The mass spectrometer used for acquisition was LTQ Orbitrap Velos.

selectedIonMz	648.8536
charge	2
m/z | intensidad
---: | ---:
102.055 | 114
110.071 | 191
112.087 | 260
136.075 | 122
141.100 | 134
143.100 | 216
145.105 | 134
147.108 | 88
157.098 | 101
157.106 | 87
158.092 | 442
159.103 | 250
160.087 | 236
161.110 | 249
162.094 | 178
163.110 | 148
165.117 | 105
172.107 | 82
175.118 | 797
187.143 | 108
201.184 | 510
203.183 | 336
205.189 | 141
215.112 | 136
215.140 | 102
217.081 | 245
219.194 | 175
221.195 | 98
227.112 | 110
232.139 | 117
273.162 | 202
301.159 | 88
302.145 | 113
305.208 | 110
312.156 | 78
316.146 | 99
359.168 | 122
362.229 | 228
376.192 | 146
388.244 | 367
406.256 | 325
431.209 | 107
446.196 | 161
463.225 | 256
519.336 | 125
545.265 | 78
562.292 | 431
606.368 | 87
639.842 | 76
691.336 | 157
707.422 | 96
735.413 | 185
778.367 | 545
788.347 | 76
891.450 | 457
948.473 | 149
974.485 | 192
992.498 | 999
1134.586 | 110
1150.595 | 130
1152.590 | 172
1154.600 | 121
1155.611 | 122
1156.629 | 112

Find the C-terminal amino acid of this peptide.
That is arginine (R).

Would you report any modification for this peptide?
Yes. Modification(s): an iTRAQ 8-plex tag on the N-terminus.

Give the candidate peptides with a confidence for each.
#1 [+304.2054]-TISEVSGSGR: 99%

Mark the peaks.
175.12 [y1], 778.37 [y8], 891.45 [y9], 158.09 [y1-NH3], 562.29 [y6], 406.26 [b1], 112.09 [immonium R-NH3], 463.23 [y5], 735.41 [b4], 446.20 [y5-NH3], 691.34 [y7], 376.19 [y4], 215.11 [y2-NH3], 519.34 [b2], 359.17 [y4-NH3], 232.14 [y2], 102.06 [immonium E], 302.15 [y3-NH3], 305.21 [whole tag], 316.15 [internal SEV], 707.42 [a4], 301.16 [y3-H2O], 606.37 [b3], 157.11 [y1-H2O], 545.27 [y6-NH3]

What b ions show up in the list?
b1, b2, b3 and b4.

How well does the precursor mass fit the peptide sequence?
The calculated m/z equals 648.8567; accordingly, the error equals -4.7 ppm.